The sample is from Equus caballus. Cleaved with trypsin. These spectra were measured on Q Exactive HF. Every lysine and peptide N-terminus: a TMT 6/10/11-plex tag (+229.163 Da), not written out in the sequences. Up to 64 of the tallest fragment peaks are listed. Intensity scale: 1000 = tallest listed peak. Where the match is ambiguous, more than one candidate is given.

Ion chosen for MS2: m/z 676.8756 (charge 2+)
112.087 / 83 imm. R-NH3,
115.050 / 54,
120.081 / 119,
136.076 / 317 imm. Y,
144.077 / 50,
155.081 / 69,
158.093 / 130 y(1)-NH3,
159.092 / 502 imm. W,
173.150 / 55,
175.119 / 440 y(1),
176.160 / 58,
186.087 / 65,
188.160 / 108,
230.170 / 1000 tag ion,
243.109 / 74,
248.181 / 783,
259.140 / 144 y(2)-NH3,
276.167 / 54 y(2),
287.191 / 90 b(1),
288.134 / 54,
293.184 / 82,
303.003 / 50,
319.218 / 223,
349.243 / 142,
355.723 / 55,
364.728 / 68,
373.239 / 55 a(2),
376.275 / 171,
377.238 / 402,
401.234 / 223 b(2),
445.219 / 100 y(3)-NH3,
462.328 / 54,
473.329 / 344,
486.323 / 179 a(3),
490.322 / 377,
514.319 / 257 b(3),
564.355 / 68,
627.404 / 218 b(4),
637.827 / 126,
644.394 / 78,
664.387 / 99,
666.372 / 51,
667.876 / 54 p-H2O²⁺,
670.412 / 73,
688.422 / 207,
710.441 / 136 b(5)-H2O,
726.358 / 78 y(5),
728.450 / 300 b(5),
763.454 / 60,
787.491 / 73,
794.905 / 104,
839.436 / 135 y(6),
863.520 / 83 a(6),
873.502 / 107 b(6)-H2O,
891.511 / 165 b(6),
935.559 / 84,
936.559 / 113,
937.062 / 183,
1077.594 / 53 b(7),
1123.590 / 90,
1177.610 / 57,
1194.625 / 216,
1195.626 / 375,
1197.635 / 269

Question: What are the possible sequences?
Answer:
- GNILTYWTR - 0.99

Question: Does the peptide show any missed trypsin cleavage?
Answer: No missed sites.

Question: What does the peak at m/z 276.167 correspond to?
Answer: The m/z 276.167 peak is y(2), meaning the last 2 residues (TR), charge 1+.

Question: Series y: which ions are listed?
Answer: y1, y2, y5 and y6.